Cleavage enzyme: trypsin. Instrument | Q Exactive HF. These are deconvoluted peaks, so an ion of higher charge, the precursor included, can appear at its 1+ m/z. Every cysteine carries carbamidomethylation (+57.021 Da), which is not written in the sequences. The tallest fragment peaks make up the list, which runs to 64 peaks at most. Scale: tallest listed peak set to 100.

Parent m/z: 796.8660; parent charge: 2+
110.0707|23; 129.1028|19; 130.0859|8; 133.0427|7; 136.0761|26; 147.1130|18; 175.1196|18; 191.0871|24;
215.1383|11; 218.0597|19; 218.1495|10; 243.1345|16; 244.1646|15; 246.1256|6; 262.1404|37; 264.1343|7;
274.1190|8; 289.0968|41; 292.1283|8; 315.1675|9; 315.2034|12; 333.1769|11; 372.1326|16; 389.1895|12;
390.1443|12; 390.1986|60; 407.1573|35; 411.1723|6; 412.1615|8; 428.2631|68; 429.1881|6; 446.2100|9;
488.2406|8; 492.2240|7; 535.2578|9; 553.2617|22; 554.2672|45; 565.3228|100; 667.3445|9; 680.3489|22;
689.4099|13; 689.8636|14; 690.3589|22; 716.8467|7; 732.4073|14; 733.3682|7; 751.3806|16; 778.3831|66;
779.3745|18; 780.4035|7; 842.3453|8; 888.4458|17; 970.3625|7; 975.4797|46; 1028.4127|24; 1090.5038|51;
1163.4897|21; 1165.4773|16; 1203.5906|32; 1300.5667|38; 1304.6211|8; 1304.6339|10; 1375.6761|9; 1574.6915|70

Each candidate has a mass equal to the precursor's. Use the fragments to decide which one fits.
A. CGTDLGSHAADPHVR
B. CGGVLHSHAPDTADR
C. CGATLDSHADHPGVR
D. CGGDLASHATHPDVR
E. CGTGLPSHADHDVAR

CGATLDSHADHPGVR, choice C.

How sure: near certain
Explained peaks: imm H 110.0707; a1 133.0427; y1 175.1196; internal TL 215.1383; b2 218.0597; b3 289.0968; b4-H2O 372.1326; b4 390.1443; y4 428.2631; y9++ 488.2406; y5 565.3228; y6 680.3489; y14++ 716.8467; y7-H2O 733.3682; y7 751.3806; b8 842.3453; y8 888.4458; y9 975.4797; b10 1028.4127; y10 1090.5038; b11 1165.4773; y11 1203.5906; y12 1304.6339; y13 1375.6761